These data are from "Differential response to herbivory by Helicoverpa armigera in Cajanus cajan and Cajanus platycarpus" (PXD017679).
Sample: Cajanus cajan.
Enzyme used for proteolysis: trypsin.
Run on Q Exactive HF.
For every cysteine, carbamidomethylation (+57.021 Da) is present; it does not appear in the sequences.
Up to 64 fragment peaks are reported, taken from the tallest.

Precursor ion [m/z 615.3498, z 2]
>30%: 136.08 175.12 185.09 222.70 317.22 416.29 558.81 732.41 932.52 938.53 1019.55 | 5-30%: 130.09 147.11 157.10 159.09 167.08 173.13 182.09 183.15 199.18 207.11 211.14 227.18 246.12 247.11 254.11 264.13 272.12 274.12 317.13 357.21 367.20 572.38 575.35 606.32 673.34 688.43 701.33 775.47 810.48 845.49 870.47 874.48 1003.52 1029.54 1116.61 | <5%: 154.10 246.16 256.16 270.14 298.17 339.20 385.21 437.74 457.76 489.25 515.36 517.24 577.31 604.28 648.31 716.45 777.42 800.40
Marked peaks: 147.11 (y1 +K); 317.22 (y3 +GL); 416.29 (y4 +V); 515.36 (y5 +V); 572.38 (y6 +G); 732.41 (y7 +C); 845.49 (y8 +L); 932.52 (y9 +S); 1019.55 (y10 +S); 1116.61 (y11 +P); 558.81 (y11^2+); 211.14 (b2 +IP); 298.17 (b3 +S); 385.21 (b4 +S); 130.09 (y1-NH3); 457.76 (y9-H2O^2+); 367.20 (b4-H2O); 183.15 (a2); 357.21 (a4); 157.10 (internal GV); 167.08 (internal PS-H2O); 185.09 (internal PS); 254.11 (internal PSS-H2O); 256.16 (internal GVV); 272.12 (internal PSS); 317.13 (internal CGV)
Top hit: IPSSLCGVVGLK
How sure: 0.99
PTMs: only the fixed ones; Molecular formula: C54H96N14O16S; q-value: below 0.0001; From protein: Glutamyl-tRNA(Gln) amidotransferase subunit A (KK1_029864, A0A151S121); Taxon: Cajanus cajan